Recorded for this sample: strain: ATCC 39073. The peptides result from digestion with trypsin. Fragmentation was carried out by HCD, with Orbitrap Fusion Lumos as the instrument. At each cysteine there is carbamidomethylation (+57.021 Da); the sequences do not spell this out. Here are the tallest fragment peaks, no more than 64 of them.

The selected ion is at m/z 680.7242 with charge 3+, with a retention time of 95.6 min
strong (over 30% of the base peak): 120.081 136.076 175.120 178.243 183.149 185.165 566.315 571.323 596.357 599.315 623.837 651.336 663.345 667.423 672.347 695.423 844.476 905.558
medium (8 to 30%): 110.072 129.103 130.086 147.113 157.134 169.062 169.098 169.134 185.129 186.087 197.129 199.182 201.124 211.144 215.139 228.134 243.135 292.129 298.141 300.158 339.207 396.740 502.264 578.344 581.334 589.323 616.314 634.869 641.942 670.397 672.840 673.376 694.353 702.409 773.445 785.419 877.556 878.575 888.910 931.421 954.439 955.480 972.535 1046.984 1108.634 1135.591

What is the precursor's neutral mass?
Evaluating 3 × (m/z − 1.00728) gives 2039.151 Da.

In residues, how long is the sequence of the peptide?
The peptide has 19 residues.

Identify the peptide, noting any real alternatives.
RVPVGSVPIYQAAIEAIEK
Assignment confidence: 99%

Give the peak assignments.
- y1+, 147.11
- y5+, 589.32
- y6+, 702.41
- y7+, 773.45
- y8+, 844.48
- y9+, 972.54
- y10+, 1135.59
- y12++, 673.38
- b6+, 596.36
- b7+, 695.42
- b8++, 396.74
- b9+, 905.56
- y1-H2O+, 129.10
- y1-NH3+, 130.09
- b6-H2O+, 578.34
- b7-H2O++, 339.21
- imm. Y, 136.08

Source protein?
5-hydroxybenzimidazole synthase BzaB (bzaB, Q2RHR5), residues 115 to 133; number of other genes with the same peptide: 1.

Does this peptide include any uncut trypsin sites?
1, namely after R1.

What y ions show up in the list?
y1, y5, y6, y7, y8, y9, y10 and y12.

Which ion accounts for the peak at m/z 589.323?
Identity of m/z 589.323: y5+ - the last 5 residues (EAIEK), charge 1+.